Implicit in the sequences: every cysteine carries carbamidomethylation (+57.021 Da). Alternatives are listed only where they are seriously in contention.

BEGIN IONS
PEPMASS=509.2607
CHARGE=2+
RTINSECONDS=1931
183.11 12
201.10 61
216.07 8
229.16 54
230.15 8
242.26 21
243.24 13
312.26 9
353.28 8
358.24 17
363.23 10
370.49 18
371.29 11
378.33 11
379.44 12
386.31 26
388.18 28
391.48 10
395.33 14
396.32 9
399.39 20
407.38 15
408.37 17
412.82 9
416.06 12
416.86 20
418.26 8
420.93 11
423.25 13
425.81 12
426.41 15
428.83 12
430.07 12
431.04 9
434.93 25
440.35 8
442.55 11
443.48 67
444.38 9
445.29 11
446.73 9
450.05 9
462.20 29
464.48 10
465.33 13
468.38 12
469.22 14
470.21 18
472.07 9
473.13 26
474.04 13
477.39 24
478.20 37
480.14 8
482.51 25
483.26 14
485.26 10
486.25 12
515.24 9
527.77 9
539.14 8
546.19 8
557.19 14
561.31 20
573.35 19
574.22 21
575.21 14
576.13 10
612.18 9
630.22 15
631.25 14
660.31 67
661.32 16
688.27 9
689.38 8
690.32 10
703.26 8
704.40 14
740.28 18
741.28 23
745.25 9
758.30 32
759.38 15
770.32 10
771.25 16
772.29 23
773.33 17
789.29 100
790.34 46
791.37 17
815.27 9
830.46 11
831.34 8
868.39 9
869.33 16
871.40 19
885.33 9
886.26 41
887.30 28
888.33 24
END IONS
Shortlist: {"DLESGQLQK": "85%", "DLESGQQLK": "10%"}
Modifications: none
Precursor mass error: -6.9 ppm
Species: Pseudomonas putida
Measured neutral mass: 1016.507 Da
Order not fixed by the main ion series: D1-L2, G5-Q6, L7-Q8
Fragment assignments, assuming the first:
| m/z | ion |
|---|---|
| 201.10 | a2 |
| 229.16 | b2 |
| 358.24 | b3 |
| 388.18 | y3 |
| 445.29 | b4 |
| 573.35 | y5 |
| 612.18 | b6-H2O |
| 630.22 | b6 |
| 660.31 | y6 |
| 661.32 | y6 M+1 |
| 789.29 | y7 |
| 790.34 | y7 M+1 |
| 871.40 | b8 |

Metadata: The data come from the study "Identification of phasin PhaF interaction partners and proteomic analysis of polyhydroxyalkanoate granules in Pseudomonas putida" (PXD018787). This sample is of Pseudomonas putida KT2440 origin. The study identifies proteins interacting with the PHA granule phasin PhaF in Pseudomonas putida KT2440 by His6-PhaF pull-down compared with no-bait controls on Ni-Sepharose. Separately, the PHA granule-associated proteome was determined using granules isolated by glycerol or sucrose gradient methods from cells grown under nitrogen-limited, PHA-accumulating conditions. Sample details: strain: KT2440; material: PHA granules; medium: M63 nitrogen-limited minimal medium with 15 mM sodium octanoate; time: 24 hours; extract: glycerol gradient granule isolation. Peptides were produced with trypsin as the protease. Instrument: LTQ Orbitrap Velos (fragmentation by CID). Fragment m/z values are accurate only to about 0.5.